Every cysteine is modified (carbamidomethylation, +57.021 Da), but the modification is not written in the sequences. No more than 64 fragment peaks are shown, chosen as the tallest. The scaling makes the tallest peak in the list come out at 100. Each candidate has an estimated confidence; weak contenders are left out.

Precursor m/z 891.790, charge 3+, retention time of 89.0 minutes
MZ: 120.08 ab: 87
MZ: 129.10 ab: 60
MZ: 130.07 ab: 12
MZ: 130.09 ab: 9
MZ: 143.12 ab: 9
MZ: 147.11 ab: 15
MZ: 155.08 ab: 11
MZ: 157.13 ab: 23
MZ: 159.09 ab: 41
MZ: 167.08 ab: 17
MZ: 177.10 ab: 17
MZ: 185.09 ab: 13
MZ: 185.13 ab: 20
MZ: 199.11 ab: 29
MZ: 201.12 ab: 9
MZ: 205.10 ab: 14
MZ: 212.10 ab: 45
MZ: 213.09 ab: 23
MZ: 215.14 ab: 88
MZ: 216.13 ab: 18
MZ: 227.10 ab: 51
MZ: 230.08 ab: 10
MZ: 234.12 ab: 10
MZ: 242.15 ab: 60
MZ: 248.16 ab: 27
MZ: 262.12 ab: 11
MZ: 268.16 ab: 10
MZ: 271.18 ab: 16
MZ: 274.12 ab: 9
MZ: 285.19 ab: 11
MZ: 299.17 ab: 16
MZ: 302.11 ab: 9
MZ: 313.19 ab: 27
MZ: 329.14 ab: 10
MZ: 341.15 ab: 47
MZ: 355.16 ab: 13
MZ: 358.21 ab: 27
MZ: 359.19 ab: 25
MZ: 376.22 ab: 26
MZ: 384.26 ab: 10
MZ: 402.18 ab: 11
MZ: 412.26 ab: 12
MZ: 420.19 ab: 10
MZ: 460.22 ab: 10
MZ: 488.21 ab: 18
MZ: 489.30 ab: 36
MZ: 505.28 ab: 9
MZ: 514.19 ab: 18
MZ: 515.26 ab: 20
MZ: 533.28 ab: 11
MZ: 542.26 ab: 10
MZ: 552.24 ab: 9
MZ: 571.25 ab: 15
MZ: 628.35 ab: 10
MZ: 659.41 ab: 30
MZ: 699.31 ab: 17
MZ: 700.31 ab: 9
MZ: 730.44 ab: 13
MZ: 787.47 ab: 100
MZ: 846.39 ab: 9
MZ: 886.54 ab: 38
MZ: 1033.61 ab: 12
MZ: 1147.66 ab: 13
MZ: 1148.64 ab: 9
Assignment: GFGSALLDNVDPNPENFVGAGIIQTK
Confidence: almost certain, 99%
Modifications: none; Theoretical neutral mass: 2672.3446 Da; Share of listed intensity explained: 72%; Protein match: AP-2 complex subunit alpha-1 (AP2A1, O95782); Location: 910-935; Organism: Homo sapiens
Labelled peaks:
immonium F	120.08
y(1)-H2O+	129.10
y(1)-NH3+	130.09
y(1)+	147.11
int(AL-CO)	157.13
a(2)+	177.10
int(DP-CO)	185.09
int(AL)	185.13
int(PE-CO)	199.11
b(2)+	205.10
int(PN)	212.10
int(DP)	213.09
int(PE)	227.10
int(DN)	230.08
a(3)+	234.12
int(IQ)	242.15
y(2)+	248.16
b(3)+	262.12
int(GAGI)	299.17
int(DNV)	329.14
int(NPE)	341.15
y(3)-H2O+	358.21
y(3)-NH3+	359.19
y(3)+	376.22
b(5)-H2O+	402.18
int(GIIQ)	412.26
b(5)+	420.19
y(4)+	489.30
a(6)+	505.28
b(6)-H2O+	515.26
b(6)+	533.28
int(PNPEN)	552.24
b(7)-H2O+	628.35
y(6)+	659.41
int(PNPENF)	699.31
y(7)+	730.44
y(8)+	787.47
y(9)+	886.54
y(10)+	1033.61
y(11)+	1147.66

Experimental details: Source species: Homo sapiens. HEPES/NP-40 lysis, reduction, alkylation, in-solution trypsin digestion, C18 desalting, SCX fractionation, Fe-IMAC phosphopeptide enrichment; EASY-nLC C18 nano-LC on a Q Exactive, positive-mode DDA top-10 HCD, 110 min gradient. Sample conditions: material: primary macrophages; treatment: uninfected; time: 6 h; extract: phosphopeptide enrichment (iron affinity); method: Q Exactive positive DDA top10 HCD, 110 min gradient. Note that fragmentation was by HCD.